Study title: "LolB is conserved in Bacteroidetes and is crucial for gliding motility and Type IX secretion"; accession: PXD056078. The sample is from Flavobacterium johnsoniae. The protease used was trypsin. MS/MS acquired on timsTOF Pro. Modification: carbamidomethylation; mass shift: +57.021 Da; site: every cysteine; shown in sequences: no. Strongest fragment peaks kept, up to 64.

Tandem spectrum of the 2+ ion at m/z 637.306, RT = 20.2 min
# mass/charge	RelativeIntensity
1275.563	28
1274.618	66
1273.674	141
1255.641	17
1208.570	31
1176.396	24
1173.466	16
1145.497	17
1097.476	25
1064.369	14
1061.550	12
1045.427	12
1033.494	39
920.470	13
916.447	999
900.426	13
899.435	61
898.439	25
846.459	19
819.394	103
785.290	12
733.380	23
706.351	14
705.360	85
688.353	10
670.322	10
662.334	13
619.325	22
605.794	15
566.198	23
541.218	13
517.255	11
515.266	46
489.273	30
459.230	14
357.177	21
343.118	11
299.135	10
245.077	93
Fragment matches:
489.27,y4
705.36,y6
819.39,y7
916.45,y8
515.27,y9 2+
245.08,b2
898.44,y8-H2O
899.44,y8-NH3
299.14,internal-PNS
Candidate peptides:
1. DEIPNSESINR, near certain, 99%
Modifications: none | Backbone bonds with an ion: 5 of 10 | Source protein: Protein translocase subunit SecA (secA, A5F9W6) | Location: 1046-1056 | Taxon: Flavobacterium johnsoniae